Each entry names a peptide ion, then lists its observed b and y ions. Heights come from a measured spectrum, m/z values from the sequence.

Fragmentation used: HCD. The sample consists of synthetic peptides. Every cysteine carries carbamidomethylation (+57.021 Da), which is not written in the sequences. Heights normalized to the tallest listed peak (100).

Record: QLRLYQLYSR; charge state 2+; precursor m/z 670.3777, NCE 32
[1165.636] 25 "b9", [1078.604] 34 "b8", [942.504] 64 "y7", [915.541] 48 "b7", [829.420] 64 "y6", [802.457] 30 "b6", [674.398] 19 "b5", [666.357] 39 "y5",
[549.806] 15 "y8++", [538.298] 32 "y4", [511.335] 7 "b4", [458.274] 7 "b7++", [425.214] 29 "y3", [401.732] 21 "b6++", [398.251] 24 "b3", [262.151] 18 "y2",
[242.150] 15 "b2", [175.119] 100 "y1"

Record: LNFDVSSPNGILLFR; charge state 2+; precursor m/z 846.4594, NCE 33
[1464.785] 13 "y13", [1317.716] 25 "y12", [1202.689] 24 "y11", [1103.621] 100 "y10", [1016.589] 39 "y9", [929.557] 76 "y8", [832.504] 4 "y7", [718.461] 7 "y6",
[676.330] 2 "b6", [661.440] 2 "y5", [589.298] 6 "b5", [548.355] 15 "y4", [508.798] 1 "y9++", [490.230] 19 "b4", [465.282] 3 "y8++", [435.271] 11 "y3",
[375.203] 7 "b3", [322.187] 12 "y2", [228.134] 53 "b2", [175.119] 12 "y1"

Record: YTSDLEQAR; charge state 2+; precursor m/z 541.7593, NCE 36
[919.448] 30 "y8", [818.400] 100 "y7", [731.368] 20 "y6", [616.341] 46 "y5", [503.257] 23 "y4", [467.177] 1 "b4", [374.215] 16 "y3", [265.118] 11 "b2",
[246.156] 5 "y2", [175.119] 13 "y1"

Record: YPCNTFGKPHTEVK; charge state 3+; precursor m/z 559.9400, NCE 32
[1257.659] 3 "y11", [1143.616] 6 "y10", [1042.568] 8 "y9", [968.429] 6 "b8", [895.500] 18 "y8", [840.334] 3 "b7", [838.478] 5 "y7", [783.313] 5 "b6",
[766.354] 8 "b13++", [757.875] 83 "y13++", [716.819] 17 "b12++", [710.383] 100 "y6", [709.348] 62 "y12++", [652.298] 2 "b11++", [629.333] 25 "y11++", [613.330] 14 "y5",
[572.311] 9 "y10++", [535.197] 3 "b4", [521.788] 6 "y9++", [476.271] 17 "y4", [448.253] 3 "y8++", [421.154] 11 "b3", [419.743] 2 "y7++", [375.224] 5 "y3",
[355.695] 42 "y6++", [307.169] 3 "y5++", [261.123] 14 "b2", [246.181] 52 "y2", [147.113] 34 "y1"

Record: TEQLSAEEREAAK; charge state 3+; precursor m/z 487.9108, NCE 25
[990.485] 5 "y9", [680.839] 16 "y12++", [616.318] 100 "y11++", [552.288] 41 "y10++", [495.746] 29 "y9++", [452.230] 4 "y8++", [359.156] 6 "b3", [352.190] 4 "y6++",
[231.098] 28 "b2", [147.113] 4 "y1"

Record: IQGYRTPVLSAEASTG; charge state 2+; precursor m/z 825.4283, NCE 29
[1473.770] 11 "b14", [1408.707] 23 "y14", [1386.738] 46 "b13", [1351.685] 2 "y13", [1315.700] 75 "b12", [1188.622] 3 "y12", [1186.658] 54 "b11", [1115.621] 45 "b10",
[1028.589] 100 "b9", [931.473] 3 "y10", [915.505] 77 "b8", [737.388] 14 "b14++", [735.352] 4 "y8", [719.383] 27 "b6", [693.872] 27 "b13++", [658.354] 78 "b12++",
[622.268] 5 "y7", [618.336] 15 "b5", [593.833] 32 "b11++", [558.314] 46 "b10++", [535.236] 2 "y6", [514.798] 27 "b9++", [464.199] 5 "y5", [462.235] 2 "b4",
[458.256] 27 "b8++", [335.156] 6 "y4", [299.171] 8 "b3", [264.119] 22 "y3", [242.150] 50 "b2", [177.087] 35 "y2"

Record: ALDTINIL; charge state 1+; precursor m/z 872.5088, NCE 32
[741.414] 22 "b7", [628.330] 33 "b6", [514.287] 17 "b5", [401.203] 100 "b4", [300.155] 32 "b3", [245.186] 8 "y2", [185.128] 31 "b2"

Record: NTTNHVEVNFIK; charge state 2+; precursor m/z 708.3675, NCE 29
[1269.622] 34 "b11", [1200.637] 32 "y10", [1156.538] 92 "b10", [1099.589] 40 "y9", [1009.470] 82 "b9", [985.547] 61 "y8", [895.427] 45 "b8", [848.488] 73 "y7",
[796.358] 38 "b7", [749.419] 74 "y6", [667.316] 48 "b6", [651.346] 47 "y11++", [635.315] 3 "b11++", [620.377] 32 "y5", [600.822] 78 "y10++", [578.773] 41 "b10++",
[568.247] 52 "b5", [550.298] 28 "y9++", [521.308] 31 "y4", [505.239] 45 "b9++", [493.277] 34 "y8++", [448.217] 8 "b8++", [431.188] 8 "b4", [407.265] 26 "y3",
[398.683] 1 "b7++", [317.146] 7 "b3", [260.197] 64 "y2", [216.098] 64 "b2", [147.113] 100 "y1"

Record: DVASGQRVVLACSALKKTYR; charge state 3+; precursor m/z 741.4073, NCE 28
[1414.711] 8 "b14", [1310.725] 6 "y11", [1197.641] 17 "y10", [1126.604] 19 "y9", [1096.611] 21 "b11", [1025.574] 27 "b10", [1024.552] 10 "b19++", [1004.560] 100 "y18++",
[969.041] 46 "y17++", [966.573] 29 "y8", [925.525] 23 "y16++", [912.490] 44 "b9", [892.496] 25 "b17++", [879.541] 25 "y7", [813.421] 13 "b8", [808.504] 31 "y6",
[714.353] 19 "b7", [707.859] 8 "b14++", [705.400] 23 "y12++", [695.420] 63 "y5", [672.340] 8 "b13++", [655.866] 17 "y11++", [628.824] 10 "b12++", [599.324] 27 "y10++",
[567.325] 77 "y4", [563.805] 27 "y9++", [548.809] 21 "b11++", [513.291] 23 "b10++", [483.790] 21 "y8++", [456.749] 17 "b9++", [440.274] 15 "y7++", [439.230] 25 "y3",
[407.214] 13 "b8++", [404.756] 13 "y6++", [373.172] 6 "b4", [357.680] 10 "b7++", [348.214] 17 "y5++", [286.140] 25 "b3", [215.103] 60 "b2", [175.119] 42 "y1"